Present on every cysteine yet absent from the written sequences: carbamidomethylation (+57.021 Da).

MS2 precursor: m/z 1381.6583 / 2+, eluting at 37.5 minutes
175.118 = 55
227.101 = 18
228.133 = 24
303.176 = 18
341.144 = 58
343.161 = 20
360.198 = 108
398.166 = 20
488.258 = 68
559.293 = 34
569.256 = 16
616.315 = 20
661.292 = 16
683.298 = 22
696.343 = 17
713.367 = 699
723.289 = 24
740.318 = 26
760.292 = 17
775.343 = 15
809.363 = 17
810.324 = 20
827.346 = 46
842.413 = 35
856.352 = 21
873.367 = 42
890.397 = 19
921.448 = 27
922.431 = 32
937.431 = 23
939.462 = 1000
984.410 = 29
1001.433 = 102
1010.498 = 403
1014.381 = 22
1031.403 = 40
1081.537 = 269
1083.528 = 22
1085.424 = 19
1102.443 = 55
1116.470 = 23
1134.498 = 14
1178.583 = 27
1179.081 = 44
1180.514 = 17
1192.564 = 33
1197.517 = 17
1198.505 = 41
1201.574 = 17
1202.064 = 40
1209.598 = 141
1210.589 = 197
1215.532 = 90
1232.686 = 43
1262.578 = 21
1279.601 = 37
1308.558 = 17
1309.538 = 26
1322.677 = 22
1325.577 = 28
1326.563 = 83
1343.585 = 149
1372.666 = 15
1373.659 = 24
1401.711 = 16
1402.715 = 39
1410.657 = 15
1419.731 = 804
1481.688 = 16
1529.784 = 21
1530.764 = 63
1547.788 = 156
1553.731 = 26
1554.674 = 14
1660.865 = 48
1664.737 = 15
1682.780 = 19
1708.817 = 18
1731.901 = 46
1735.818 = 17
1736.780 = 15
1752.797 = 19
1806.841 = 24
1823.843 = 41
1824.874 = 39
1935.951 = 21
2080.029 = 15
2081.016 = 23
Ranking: {"NLDPENGSGM[Oxidation]ALQPLQAAPEPGAQGQR": 0.99}
Modified residues: oxidation on M10
Theoretical neutral mass: 2761.3090 Da
Precursor error: -2.5 ppm
Protein's organism: Homo sapiens
Precursor neutral mass: 2761.302 Da
Assignments: 175.118 -> y1 | 227.101 -> int(PE) | 228.133 -> b2 | 303.176 -> y2 | 341.144 -> int(PEN) | 343.161 -> b3 | 360.198 -> y3 | 398.166 -> int(PENG) | 488.258 -> y4 | 559.293 -> y5 | 569.256 -> b5 | 616.315 -> y6 | 683.298 -> b6 | 696.343 -> y7-NH3 | 713.367 -> y7 | 723.289 -> b7-NH3 | 740.318 -> b7 | 810.324 -> b8-NH3 | 827.346 -> b8 | 842.413 -> y8 | 921.448 -> y9-H2O | 922.431 -> y9-NH3 | 939.462 -> y9 | 1010.498 -> y10 | 1014.381 -> b10-NH3 | 1031.403 -> b10 | 1081.537 -> y11 | 1085.424 -> b11-NH3 | 1102.443 -> b11 | 1178.583 -> y24-CH4SO++ | 1179.081 -> y24-CH4SO++ isotope | 1192.564 -> y12-NH3 | 1197.517 -> b12-H2O | 1198.505 -> b12-NH3 | 1201.574 -> y24-H2O++ | 1202.064 -> y24-NH3++ | 1209.598 -> y12 | 1210.589 -> y24++ | 1215.532 -> b12 | 1322.677 -> y13 | 1325.577 -> b13-H2O | 1326.563 -> b13-NH3 | 1343.585 -> b13 | 1372.666 -> precursor-H2O++ | 1401.711 -> y14-H2O | 1402.715 -> y14-NH3 | 1419.731 -> y14 | 1529.784 -> y15-H2O | 1530.764 -> y15-NH3 | 1547.788 -> y15 | 1553.731 -> b15 | 1660.865 -> y16 | 1664.737 -> b16-NH3 | 1731.901 -> y17 | 1752.797 -> b17 | 1806.841 -> b18-NH3 | 1823.843 -> b18 | 1935.951 -> y19 | 2080.029 -> y21 | 2081.016 -> y21 isotope

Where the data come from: The sample originates from Homo sapiens. Protein cleavage by trypsin. Fragmentation used: HCD.